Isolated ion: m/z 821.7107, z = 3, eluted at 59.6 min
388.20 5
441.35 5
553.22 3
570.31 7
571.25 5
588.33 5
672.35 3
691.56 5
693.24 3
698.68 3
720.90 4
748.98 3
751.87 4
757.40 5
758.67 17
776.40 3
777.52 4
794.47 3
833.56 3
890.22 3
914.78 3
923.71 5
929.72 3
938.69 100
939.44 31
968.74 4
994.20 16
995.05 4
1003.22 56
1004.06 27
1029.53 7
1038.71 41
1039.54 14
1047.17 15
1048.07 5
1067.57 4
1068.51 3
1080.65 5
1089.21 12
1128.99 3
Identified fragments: 672.35 is y5 | 751.87 is y12^2 | 833.56 is y13^2 | 890.22 is y14^2 | 938.69 is y15^2 | 1003.22 is y16^2 | 1038.71 is y17^2 | 1089.21 is y18^2 | 588.33 is b6 | 994.20 is y16-18^2 | 758.67 is y19-18^3 | 570.31 is b6-18
Interpretation: GDNTAEPLYC(cam)VTLDELHEQMK (prob. 99%)
Calculated mass: 2462.1094 Da | Precursor mass error: +0.4 ppm | Share of listed intensity explained: 59% | From protein: Flagellar attachment zone protein 1 (TCDM_07343, V5BAB9) | Residues: 659-679 | Taxon: Trypanosoma cruzi | Stretches of unproven order: G1-N3, C10-L16, H17-K21

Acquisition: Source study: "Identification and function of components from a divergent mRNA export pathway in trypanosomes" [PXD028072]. The specimen is from Trypanosoma cruzi Dm28c. enzyme=trypsin. The experiment used LTQ Orbitrap XL ETD as its mass spectrometer. Low-resolution MS/MS; allow 0.5 m/z on fragment masses.